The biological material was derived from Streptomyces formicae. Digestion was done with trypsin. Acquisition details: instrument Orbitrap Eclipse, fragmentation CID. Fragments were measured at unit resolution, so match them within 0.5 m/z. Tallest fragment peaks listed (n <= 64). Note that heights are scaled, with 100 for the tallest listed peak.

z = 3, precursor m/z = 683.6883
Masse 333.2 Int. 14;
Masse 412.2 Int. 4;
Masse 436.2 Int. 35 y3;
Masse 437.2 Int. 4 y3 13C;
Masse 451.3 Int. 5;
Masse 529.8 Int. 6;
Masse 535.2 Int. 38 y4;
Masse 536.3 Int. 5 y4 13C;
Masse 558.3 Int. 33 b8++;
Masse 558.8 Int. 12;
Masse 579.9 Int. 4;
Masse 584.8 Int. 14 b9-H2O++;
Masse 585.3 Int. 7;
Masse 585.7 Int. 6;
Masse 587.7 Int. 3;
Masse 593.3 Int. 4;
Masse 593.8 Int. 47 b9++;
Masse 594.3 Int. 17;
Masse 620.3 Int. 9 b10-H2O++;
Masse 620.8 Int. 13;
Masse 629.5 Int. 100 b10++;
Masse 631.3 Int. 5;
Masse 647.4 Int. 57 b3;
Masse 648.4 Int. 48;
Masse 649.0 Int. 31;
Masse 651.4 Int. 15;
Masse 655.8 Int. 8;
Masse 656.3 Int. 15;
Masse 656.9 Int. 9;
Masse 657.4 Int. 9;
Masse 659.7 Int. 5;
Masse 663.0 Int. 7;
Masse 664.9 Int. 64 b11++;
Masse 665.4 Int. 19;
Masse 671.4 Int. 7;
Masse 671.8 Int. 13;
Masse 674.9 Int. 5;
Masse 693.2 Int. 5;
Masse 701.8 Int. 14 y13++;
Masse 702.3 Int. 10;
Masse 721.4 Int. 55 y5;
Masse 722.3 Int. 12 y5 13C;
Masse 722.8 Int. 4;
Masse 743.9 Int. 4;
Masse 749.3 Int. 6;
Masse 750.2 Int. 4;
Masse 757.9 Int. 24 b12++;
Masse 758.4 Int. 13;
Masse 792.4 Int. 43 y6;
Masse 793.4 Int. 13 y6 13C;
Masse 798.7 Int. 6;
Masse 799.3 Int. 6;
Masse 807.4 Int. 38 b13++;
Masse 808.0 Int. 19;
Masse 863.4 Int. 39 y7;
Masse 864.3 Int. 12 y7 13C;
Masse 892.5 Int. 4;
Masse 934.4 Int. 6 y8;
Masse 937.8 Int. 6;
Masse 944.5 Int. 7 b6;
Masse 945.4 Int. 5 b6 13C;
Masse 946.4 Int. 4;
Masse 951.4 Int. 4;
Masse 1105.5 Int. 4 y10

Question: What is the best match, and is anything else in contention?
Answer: (+304.21)-QTLPEANGAAAWVC(+57.02)TR
ID confidence: firm, 99%

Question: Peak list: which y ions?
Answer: y3, y4, y5, y6, y7, y8, y10 and y13.

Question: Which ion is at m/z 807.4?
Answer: The peak at m/z 807.4 is assigned to b13++, which represents the first 13 residues (QTLPEANGAAAWV), charge 2+.